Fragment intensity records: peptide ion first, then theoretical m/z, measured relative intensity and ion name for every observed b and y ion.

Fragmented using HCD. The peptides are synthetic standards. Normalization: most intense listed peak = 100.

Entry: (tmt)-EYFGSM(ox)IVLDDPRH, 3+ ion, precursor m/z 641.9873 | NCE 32
* 1172.586|2 "b8"
* 1073.517|8 "b7"
* 964.521|5 "y8"
* 960.433|26 "b6"
* 851.437|15 "y7"
* 813.398|12 "b5"
* 752.369|24 "y6"
* 726.366|16 "b4"
* 669.345|7 "b3"
* 639.284|10 "y5"
* 524.258|4 "y4"
* 522.276|7 "b2"
* 482.764|1 "y8²⁺"
* 426.222|3 "y7²⁺"
* 409.231|100 "y3"
* 376.688|3 "y6²⁺"
* 359.213|2 "b1"
* 205.119|3 "y3²⁺"
* 156.077|5 "y1"

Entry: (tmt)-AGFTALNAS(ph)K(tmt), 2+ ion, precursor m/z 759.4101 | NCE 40
* 975.546|8 "b8"
* 904.509|23 "b7"
* 790.466|21 "b6"
* 677.382|48 "b5"
* 606.345|45 "b4"
* 505.297|35 "b3"
* 376.276|100 "y1"
* 358.229|35 "b2"
* 301.207|38 "b1"

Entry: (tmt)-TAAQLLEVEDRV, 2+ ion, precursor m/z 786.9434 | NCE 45
* 1242.669|4 "y11"
* 1171.632|2 "y10"
* 1100.595|2 "y9"
* 1055.630|2 "b8"
* 972.536|3 "y8"
* 956.561|13 "b7"
* 859.452|4 "y7"
* 827.519|17 "b6"
* 746.368|3 "y6"
* 714.435|53 "b5"
* 617.325|15 "y5"
* 601.351|100 "b4"
* 518.257|23 "y4"
* 473.292|52 "b3"
* 402.255|54 "b2"
* 389.214|29 "y3"
* 331.218|53 "b1"
* 274.187|89 "y2"
* 118.086|1 "y1"

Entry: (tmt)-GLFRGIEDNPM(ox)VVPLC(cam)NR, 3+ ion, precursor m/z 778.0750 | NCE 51
* 1231.663|7 "b9"
* 1117.620|17 "b8"
* 1002.593|6 "b7"
* 857.466|11 "y7"
* 758.398|13 "y6"
* 703.445|4 "b4"
* 664.862|17 "b10²⁺"
* 659.329|53 "y5"
* 616.335|53 "b9²⁺"
* 562.277|11 "y4"
* 559.314|100 "b8²⁺"
* 547.344|41 "b3"
* 501.800|21 "b7²⁺"
* 449.193|14 "y3"
* 437.279|10 "b6²⁺"
* 400.276|72 "b2"
* 380.737|13 "b5²⁺"
* 352.226|23 "b4²⁺"
* 289.162|24 "y2"
* 287.192|49 "b1"
* 175.119|68 "y1"

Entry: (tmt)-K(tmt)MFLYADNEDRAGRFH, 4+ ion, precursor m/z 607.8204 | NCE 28
* 785.921|14 "b9²⁺"
* 664.378|100 "b7²⁺"
* 571.346|14 "b5²⁺"
* 551.263|71 "y9²⁺"
* 489.814|14 "b4²⁺"
* 433.272|14 "b3²⁺"
* 429.720|43 "y7²⁺"
* 372.207|29 "y6²⁺"
* 156.077|43 "y1"